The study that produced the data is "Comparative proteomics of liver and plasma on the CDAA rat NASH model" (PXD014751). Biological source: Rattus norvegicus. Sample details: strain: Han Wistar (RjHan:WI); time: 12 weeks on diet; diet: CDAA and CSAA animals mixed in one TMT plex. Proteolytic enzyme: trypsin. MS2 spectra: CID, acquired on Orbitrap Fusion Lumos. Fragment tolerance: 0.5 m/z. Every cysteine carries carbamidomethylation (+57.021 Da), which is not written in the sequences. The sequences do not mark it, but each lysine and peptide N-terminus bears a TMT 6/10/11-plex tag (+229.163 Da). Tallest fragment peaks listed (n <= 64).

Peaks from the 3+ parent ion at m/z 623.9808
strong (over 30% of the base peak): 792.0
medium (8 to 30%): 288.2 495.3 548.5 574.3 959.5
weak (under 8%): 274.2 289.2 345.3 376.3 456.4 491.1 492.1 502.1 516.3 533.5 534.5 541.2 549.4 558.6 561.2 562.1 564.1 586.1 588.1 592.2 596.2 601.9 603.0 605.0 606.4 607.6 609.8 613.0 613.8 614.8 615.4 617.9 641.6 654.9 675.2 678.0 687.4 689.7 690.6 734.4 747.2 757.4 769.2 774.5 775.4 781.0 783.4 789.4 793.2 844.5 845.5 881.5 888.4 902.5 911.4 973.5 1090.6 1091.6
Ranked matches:
1. CGDLNVAHEEIDLR, 0.99
Modifications: only the fixed ones | Formula: C75[13C]4H129N22[15N]O27S | Monoisotopic mass: 1868.9254 Da | Backbone bonds with an ion: 8 of 13 | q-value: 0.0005 | Protein match: DNA repair nuclease/redox regulator APEX1 (Apex1, P43138) | Location: 207-220 | Species: Rattus norvegicus | Neutral mass: 1868.921 Da | Termini: one end was not made by the enzyme
Annotated peaks:
792.0 b12²⁺
288.2 y2
548.5 b8²⁺
959.5 b7
774.5 y6
541.2 y9²⁺
654.9 y11²⁺
911.4 y7
789.4 b5
734.4 b11²⁺
888.4 b6
562.1 b3
516.3 y4
775.4 y6+i